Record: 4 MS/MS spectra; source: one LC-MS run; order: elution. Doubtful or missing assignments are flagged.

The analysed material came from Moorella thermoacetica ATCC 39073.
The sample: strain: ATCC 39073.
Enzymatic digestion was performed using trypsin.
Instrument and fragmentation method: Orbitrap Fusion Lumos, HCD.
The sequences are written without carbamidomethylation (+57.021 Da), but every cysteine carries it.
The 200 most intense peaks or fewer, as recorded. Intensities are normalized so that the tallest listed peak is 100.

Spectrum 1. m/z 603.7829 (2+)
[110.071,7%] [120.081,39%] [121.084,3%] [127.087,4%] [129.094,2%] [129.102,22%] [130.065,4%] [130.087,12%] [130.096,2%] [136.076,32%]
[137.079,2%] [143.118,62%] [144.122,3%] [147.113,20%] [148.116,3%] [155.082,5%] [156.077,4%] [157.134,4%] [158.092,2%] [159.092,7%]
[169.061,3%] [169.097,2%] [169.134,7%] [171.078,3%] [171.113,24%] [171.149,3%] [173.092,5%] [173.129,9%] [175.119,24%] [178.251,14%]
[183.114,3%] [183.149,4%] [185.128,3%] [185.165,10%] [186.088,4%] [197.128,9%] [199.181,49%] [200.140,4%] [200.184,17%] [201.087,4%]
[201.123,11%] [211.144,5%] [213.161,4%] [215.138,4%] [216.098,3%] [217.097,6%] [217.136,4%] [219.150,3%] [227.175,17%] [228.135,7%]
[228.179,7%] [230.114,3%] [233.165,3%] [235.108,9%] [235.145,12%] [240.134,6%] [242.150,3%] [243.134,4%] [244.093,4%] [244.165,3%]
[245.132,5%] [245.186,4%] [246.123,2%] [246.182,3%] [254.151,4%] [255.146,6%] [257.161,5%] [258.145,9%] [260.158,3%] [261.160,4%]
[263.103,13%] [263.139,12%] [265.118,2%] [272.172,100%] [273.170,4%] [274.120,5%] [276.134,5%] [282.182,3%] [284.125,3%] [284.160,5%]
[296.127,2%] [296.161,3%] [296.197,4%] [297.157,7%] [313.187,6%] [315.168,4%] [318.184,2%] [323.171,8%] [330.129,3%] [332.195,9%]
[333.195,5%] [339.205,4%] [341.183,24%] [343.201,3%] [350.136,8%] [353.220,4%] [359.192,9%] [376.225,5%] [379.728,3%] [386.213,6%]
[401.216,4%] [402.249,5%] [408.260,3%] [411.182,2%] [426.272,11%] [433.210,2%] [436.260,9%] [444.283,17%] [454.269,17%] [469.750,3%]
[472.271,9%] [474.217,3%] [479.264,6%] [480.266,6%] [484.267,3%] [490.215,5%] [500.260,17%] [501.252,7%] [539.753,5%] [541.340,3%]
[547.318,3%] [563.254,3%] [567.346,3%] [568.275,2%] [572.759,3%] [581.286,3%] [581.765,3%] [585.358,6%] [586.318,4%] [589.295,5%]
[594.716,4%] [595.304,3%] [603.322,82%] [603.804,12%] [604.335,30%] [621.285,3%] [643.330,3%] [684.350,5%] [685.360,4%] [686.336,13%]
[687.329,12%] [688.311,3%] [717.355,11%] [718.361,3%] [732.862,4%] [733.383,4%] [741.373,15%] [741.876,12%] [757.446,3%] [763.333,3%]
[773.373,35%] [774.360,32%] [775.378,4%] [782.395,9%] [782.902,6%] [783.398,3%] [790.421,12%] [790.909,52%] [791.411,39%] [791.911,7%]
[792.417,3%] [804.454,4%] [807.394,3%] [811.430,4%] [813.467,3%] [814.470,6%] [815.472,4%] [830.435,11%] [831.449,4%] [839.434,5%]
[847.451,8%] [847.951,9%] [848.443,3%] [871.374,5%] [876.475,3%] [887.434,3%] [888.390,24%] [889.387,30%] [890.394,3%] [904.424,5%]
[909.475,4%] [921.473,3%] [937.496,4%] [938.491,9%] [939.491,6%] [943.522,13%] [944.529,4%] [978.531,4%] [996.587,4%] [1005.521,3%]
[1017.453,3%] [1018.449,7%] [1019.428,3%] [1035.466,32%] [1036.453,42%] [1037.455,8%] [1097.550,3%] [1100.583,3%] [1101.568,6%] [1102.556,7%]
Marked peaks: 175.12 y1, 272.17 y2, 501.25 y4, 687.33 y5, 774.36 y6, 889.39 y7, 1036.45 y8, 568.28 y9++, 171.11 b2, 318.18 b3, 433.21 b4, 158.09 y1-NH3, 255.15 y2-NH3, 871.37 y7-H2O, 1018.45 y8-H2O, 1019.43 y8-NH3, 688.31 b6-H2O, 143.12 a2, 350.14 internal FDS, 120.08 immonium F, 159.09 immonium W, 121.08 immonium F iso1, 144.12 a2 iso1, 890.39 y7 iso1, 1037.46 y8 iso1
What it could be:
  AVFDSWNN(deam)PR | 0.25
  AVFDSWN(deam)NPR | 0.20
  other | 0.55
Observed mass: 1205.551 Da

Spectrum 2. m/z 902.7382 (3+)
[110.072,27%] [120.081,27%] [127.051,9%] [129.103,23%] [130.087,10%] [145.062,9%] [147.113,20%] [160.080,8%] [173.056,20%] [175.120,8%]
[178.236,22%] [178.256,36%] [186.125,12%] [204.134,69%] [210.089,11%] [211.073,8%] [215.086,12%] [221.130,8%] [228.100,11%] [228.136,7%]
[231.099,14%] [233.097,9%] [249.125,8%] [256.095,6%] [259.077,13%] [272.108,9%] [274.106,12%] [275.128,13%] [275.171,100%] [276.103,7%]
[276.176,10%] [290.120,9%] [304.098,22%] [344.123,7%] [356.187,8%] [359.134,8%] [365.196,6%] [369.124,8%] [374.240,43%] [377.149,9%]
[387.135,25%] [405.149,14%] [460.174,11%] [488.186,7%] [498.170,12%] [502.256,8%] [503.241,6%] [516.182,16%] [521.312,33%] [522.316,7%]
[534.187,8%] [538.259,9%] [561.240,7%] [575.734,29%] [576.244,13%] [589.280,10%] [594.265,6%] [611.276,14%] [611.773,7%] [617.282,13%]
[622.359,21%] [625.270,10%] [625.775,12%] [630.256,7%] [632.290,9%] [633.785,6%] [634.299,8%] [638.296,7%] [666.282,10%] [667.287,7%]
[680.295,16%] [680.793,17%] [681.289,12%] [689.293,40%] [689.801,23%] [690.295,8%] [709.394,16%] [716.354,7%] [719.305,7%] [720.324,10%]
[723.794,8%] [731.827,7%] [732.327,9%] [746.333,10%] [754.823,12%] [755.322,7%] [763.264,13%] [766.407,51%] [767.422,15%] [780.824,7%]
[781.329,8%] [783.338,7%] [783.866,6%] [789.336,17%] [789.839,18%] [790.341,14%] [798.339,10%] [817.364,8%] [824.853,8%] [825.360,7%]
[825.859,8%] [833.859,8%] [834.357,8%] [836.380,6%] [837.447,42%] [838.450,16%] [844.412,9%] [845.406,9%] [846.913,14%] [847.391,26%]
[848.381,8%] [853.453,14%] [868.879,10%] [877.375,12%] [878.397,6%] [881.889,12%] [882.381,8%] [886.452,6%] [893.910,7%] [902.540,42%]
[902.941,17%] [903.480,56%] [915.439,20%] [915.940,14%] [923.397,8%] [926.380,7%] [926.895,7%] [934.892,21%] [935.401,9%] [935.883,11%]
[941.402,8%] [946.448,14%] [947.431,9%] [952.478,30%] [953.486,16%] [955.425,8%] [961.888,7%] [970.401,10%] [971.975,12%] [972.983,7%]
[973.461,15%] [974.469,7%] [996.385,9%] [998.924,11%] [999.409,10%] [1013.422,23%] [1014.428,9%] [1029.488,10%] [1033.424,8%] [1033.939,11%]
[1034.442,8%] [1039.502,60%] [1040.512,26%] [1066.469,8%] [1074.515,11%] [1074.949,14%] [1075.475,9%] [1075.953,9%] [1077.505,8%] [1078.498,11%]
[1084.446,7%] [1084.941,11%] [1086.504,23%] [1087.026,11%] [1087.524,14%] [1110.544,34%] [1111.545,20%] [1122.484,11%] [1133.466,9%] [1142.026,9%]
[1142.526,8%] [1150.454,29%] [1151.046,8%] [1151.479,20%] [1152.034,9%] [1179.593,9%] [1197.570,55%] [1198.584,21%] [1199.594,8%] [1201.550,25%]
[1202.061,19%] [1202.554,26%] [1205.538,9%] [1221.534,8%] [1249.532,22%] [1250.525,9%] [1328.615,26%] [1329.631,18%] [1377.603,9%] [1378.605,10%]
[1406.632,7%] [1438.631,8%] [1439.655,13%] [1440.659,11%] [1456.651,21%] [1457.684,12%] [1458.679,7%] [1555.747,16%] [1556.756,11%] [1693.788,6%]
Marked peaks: 147.11 y1, 204.13 y2, 275.17 y3, 374.24 y4, 521.31 y5, 622.36 y6, 709.39 y7, 766.41 y8, 837.45 y9, 952.48 y10, 1039.50 y11, 1110.54 y12, 1197.57 y13, 1328.62 y14, 1456.65 y15, 1555.75 y16, 846.91 y17++, 915.44 y18++, 971.98 y19++, 1029.49 y20++, 1086.50 y21++, 1151.05 y22++, 1201.55 y23++, 173.06 b2, 304.10 b3, 405.15 b4, 534.19 b5, 763.26 b7, 1013.42 b9, 1150.45 b10, 575.73 b10++, 1249.53 b11, 625.27 b11++, 1377.60 b12, 689.29 b12++, 754.82 b13++, 798.34 b14++, 833.86 b15++, 877.38 b16++, 934.89 b17++, 970.40 b18++, 998.92 b19++, 129.10 y1-H2O, 130.09 y1-NH3, 186.13 y2-H2O, 1439.66 y15-NH3, 720.32 y15-NH3++, 1077.51 y21-H2O++, 1142.03 y22-H2O++, 387.14 b4-H2O, 516.18 b5-H2O, 996.39 b9-NH3, 680.30 b12-H2O++, 680.79 b12-NH3++, 789.34 b14-H2O++, 824.85 b15-H2O++, 926.38 b17-NH3++, 961.89 b18-NH3++, 1033.42 b20-H2O++, 1084.45 b21-NH3++, 145.06 a2, 276.10 a3, 377.15 a4, 1221.53 a11, 215.09 internal MT-H2O, 221.13 internal TF-CO, 228.14 internal VQ, 231.10 internal TE, 233.10 internal MT, 249.13 internal TF, 256.10 internal ASD-H2O, 272.11 internal GMT-H2O, 274.11 internal ASD, 275.13 internal HH, 290.12 internal GMT, 365.20 internal HVQ, 502.26 internal HHVQ, 503.24 internal DIHH, 110.07 immonium H, 120.08 immonium F, 276.18 y3 iso1, 522.32 y5 iso1, 625.78 b11++ iso1, 681.29 b12-NH3++ iso1, 755.32 b13++ iso1, 789.84 b14-H2O++ iso1, 790.34 b14-H2O++ iso2, 825.36 b15-H2O++ iso1, 825.86 b15-H2O++ iso2, 834.36 b15++ iso1, 838.45 y9 iso1, 915.94 y18++ iso1, 935.40 b17++ iso1, 953.49 y10 iso1, 1014.43 b9 iso1, 1040.51 y11 iso1, 1084.94 b21-NH3++ iso1, 1111.55 y12 iso1, 1142.53 y22-H2O++ iso1, 1198.58 y13 iso1, 1199.59 y13 iso2, 1202.06 y23++ iso1, 1202.55 y23++ iso2, 1250.53 b11 iso1, 1378.61 b12 iso1, 1440.66 y15-NH3 iso1, 1556.76 y16 iso1
What it could be:
  N(deam)GMTENDIHHVQMSASDAGSTFVAGK at M+1 | 0.90
Calculated mass: 2704.1857 Da
Share of listed intensity explained: 64%
Cleavages seen: 24 of 25
Observed mass: 2705.193 Da (M+1 peak)

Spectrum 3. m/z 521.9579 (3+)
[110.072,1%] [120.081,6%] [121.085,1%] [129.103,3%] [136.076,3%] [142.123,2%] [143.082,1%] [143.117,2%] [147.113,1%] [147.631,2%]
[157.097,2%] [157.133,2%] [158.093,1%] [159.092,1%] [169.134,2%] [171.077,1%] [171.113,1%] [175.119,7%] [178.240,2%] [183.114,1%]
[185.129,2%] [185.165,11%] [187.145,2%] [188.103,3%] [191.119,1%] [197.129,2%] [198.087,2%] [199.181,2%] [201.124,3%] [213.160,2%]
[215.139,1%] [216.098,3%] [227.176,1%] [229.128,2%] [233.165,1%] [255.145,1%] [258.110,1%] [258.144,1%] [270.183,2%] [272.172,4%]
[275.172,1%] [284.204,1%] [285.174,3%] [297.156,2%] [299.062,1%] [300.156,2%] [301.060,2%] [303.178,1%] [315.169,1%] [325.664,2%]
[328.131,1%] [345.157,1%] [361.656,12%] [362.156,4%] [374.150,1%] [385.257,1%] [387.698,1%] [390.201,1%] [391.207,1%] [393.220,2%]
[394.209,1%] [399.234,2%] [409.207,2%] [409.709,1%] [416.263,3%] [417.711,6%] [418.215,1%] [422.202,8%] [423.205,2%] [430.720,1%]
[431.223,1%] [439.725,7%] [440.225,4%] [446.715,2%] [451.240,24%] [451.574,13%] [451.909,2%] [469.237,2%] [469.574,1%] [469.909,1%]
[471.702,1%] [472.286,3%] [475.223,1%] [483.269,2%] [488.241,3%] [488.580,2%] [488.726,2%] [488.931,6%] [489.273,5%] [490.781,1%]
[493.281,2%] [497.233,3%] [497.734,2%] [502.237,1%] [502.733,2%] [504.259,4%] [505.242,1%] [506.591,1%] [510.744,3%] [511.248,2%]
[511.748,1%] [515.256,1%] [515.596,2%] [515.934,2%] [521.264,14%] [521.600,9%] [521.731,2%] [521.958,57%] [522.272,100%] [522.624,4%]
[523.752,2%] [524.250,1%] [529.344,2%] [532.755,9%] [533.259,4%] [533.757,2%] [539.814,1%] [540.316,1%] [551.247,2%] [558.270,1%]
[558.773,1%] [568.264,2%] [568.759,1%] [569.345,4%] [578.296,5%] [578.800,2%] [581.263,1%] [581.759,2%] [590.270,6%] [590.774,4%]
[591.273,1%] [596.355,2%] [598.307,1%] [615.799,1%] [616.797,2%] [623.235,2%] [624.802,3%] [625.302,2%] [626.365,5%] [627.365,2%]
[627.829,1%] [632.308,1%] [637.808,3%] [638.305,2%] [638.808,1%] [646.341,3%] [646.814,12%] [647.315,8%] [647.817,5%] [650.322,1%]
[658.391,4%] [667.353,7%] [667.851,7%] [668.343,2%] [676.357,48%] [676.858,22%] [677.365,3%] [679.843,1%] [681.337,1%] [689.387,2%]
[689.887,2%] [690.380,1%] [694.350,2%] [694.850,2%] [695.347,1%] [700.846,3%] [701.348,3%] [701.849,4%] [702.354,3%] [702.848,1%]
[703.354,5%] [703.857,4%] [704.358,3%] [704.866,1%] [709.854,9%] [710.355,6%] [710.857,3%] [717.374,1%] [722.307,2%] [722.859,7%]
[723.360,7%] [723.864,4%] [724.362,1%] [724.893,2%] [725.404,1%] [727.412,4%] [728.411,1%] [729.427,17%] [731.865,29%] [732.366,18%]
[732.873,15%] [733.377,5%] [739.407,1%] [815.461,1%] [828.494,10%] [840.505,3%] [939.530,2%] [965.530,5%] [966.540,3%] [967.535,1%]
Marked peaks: -
What it could be: no reliable match
Observed mass: 1562.852 Da

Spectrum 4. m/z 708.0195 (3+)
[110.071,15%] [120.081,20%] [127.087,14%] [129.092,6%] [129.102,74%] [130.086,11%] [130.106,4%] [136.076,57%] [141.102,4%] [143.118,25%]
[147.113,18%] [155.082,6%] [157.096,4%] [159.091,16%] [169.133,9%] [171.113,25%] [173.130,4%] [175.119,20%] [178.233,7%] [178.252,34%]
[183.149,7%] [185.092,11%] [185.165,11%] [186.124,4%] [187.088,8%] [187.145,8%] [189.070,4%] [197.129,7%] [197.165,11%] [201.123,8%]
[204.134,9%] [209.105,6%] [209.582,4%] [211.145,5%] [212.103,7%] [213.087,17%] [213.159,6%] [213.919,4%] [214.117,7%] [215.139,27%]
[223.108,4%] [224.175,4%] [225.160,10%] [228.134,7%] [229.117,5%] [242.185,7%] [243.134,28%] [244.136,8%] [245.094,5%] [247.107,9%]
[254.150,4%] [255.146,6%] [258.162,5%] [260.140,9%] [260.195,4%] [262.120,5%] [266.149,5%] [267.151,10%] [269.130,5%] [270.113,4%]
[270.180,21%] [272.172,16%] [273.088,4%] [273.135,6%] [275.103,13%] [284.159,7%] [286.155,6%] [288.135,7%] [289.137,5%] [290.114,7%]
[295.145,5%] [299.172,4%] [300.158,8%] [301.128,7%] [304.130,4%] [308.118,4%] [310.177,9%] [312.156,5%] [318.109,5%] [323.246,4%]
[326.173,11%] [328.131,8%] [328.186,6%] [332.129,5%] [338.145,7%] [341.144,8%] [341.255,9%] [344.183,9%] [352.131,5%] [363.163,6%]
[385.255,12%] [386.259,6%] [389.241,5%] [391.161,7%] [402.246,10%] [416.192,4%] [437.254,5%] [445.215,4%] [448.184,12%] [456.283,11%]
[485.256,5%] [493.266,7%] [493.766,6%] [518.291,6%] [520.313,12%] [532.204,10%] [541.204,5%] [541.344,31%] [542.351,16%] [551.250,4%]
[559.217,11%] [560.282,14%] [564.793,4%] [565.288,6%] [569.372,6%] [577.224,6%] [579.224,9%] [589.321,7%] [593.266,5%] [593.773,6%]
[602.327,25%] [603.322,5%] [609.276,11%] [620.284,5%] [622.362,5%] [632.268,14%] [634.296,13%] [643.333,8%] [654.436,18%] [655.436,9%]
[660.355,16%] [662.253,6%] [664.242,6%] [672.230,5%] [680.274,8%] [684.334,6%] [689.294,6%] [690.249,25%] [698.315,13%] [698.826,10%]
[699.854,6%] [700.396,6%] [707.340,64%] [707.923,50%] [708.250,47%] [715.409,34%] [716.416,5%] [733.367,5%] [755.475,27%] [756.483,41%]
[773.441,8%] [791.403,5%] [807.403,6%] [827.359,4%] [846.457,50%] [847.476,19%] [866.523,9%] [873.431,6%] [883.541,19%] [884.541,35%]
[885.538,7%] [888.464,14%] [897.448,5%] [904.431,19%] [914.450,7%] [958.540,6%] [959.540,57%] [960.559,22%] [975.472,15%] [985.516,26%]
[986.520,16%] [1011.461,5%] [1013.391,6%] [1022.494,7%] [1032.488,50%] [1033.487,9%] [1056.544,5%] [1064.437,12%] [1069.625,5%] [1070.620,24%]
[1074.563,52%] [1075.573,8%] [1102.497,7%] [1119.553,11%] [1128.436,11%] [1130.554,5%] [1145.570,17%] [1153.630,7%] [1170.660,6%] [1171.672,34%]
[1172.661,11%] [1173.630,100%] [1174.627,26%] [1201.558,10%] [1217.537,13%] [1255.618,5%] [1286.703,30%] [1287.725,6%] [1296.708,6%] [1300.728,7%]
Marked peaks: 147.11 y1, 389.24 y3, 518.29 y4, 589.32 y5, 660.36 y6, 773.44 y7, 888.46 y8, 985.52 y9, 493.27 y9++, 214.12 b2, 129.10 y1-H2O, 130.09 y1-NH3, 286.16 y5-H2O++, 643.33 y6-NH3, 1130.55 y10-H2O, 186.12 a2, 136.08 immonium Y, 130.11 y1-H2O iso1, 493.77 y9++ iso1, 986.52 y9 iso1
What it could be:
  VNANLGTSTDYPDIAAELEK at M+1 | 0.90
Calculated mass: 2120.0273 Da
Share of listed intensity explained: 12%
Cleavages seen: 9 of 19
Observed mass: 2121.037 Da (M+1 peak)